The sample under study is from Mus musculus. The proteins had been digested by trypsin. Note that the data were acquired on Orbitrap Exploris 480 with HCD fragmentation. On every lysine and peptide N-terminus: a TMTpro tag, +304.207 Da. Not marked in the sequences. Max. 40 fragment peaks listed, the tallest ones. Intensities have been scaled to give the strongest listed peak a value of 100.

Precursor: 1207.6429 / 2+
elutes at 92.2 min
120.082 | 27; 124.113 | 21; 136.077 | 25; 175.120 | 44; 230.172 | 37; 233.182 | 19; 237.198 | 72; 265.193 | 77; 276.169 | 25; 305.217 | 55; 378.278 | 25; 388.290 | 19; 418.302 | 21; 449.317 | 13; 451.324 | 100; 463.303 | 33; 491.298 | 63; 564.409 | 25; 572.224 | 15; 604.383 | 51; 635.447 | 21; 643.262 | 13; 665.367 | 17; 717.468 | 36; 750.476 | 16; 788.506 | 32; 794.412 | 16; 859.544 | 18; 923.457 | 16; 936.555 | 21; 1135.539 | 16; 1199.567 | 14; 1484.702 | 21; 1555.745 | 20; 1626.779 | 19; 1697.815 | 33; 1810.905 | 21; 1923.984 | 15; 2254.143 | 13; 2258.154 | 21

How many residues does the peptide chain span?
The peptide has 18 residues.

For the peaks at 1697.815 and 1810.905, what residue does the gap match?
Taking the difference yields 113.090, in agreement with leucine or isoleucine (L/I), residue mass 113.084.

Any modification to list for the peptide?
No modifications to list.

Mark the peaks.
immonium F (120.082), y1 (175.120), y2 (276.169), whole tag (305.217), a1 (463.303), b1 (491.298), b2 (604.383), y5 (665.367), b3 (717.468), b4 (788.506), y6 (794.412), b5 (859.544), y7 (923.457), y9 (1199.567), y12 (1484.702), y13 (1555.745), y14 (1626.779), y15 (1697.815), y16 (1810.905), y17 (1923.984)

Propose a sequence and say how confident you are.
WLLAAAGVEFEEEFLETR
Confidence in the match: near certain

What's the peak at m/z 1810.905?
m/z 1810.905 is due to y16, that is, the last 16 residues (LAAAGVEFEEEFLETR), charge 1+.

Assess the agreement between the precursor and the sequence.
The deviation from the calculated m/z of 1207.6318 is +9.2 ppm.